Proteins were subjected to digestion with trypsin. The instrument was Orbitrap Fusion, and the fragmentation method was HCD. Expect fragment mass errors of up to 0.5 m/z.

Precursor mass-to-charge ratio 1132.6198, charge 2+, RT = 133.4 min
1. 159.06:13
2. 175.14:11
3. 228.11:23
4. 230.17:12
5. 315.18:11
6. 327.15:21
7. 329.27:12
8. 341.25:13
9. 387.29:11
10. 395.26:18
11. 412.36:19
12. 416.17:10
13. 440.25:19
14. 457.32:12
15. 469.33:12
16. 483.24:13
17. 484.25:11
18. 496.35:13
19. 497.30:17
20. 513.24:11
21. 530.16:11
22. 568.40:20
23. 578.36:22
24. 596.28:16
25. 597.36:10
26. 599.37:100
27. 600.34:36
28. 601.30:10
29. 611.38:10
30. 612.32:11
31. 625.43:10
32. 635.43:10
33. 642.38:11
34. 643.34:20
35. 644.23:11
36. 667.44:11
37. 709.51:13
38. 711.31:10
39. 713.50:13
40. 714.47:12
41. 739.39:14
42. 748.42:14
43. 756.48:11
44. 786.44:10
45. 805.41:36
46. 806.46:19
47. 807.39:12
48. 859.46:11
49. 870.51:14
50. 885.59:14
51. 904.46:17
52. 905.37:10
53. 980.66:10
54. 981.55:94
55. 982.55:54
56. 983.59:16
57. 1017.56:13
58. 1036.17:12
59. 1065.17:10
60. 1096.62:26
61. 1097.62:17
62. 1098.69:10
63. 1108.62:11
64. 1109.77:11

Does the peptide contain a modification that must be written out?
None to report.

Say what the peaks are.
- y1 +R, 175.14
- y3 +LV, 387.29
- y5 +PD, 599.37
- y9, 981.55
- y10 +D, 1096.62
- b4, 341.25
- b5 +V, 440.25
- b6 +G, 497.30
- b7 +V, 596.28
- b8 +I, 709.51
- b7-H2O, 578.36
- b11-H2O, 980.66
- a5, 412.36
- a6, 469.33
- a7, 568.40
- y5 13C, 600.34
- y9 13C, 982.55
- y10 13C, 1097.62

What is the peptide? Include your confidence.
LGLGVGVIASMAVDPVADPDLVR
Certainty: 99%

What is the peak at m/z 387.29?
The ion y3 gives the peak at m/z 387.29; it corresponds to the last 3 residues (LVR), charge 1+.

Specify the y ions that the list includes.
y1, y3, y5, y9 and y10.